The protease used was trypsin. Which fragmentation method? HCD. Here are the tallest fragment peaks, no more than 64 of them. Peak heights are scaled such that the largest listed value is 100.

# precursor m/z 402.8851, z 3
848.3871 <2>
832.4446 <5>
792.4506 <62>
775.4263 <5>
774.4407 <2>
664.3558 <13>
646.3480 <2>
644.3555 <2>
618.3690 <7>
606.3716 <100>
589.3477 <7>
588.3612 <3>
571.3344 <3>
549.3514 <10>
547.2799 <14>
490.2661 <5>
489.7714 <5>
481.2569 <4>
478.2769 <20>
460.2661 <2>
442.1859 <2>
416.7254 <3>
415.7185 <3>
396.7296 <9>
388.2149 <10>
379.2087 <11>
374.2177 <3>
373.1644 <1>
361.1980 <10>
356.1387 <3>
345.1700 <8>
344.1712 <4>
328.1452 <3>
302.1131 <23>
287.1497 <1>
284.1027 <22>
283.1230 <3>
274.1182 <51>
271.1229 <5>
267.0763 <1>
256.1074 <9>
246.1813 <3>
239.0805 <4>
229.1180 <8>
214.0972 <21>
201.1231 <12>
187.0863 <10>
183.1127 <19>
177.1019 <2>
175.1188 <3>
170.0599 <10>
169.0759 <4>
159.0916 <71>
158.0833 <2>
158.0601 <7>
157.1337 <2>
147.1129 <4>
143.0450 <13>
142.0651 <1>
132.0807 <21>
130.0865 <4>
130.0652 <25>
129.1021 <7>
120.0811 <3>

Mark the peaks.
147.1129: y(1), 246.1813: y(2), 549.3514: y(4), 606.3716: y(5), 792.4506: y(6), 396.7296: y(6)++, 489.7714: y(7)++, 547.2799: y(8)++, 229.1180: b(2), 129.1021: y(1)-H2O, 130.0865: y(1)-NH3, 589.3477: y(5)-NH3, 775.4263: y(6)-NH3, 388.2149: y(6)-NH3++, 481.2569: y(7)-NH3++, 201.1231: a(2), 274.1182: internal DW-CO, 302.1131: internal DW, 345.1700: internal WW-CO, 361.1980: internal GFR, 373.1644: internal WW, 460.2661: internal GFRV, 120.0811: immonium F, 159.0916: immonium W

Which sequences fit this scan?
IDWWGFRVK (confidence 99%)

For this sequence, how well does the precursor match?
The computed m/z is 402.8855; the error is therefore -0.9 ppm.

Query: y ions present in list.
y1, y2, y4, y5, y6, y7 and y8.

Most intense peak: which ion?
Ion y(5) is the peak at m/z 606.3716: the last 5 residues (GFRVK), charge 1+.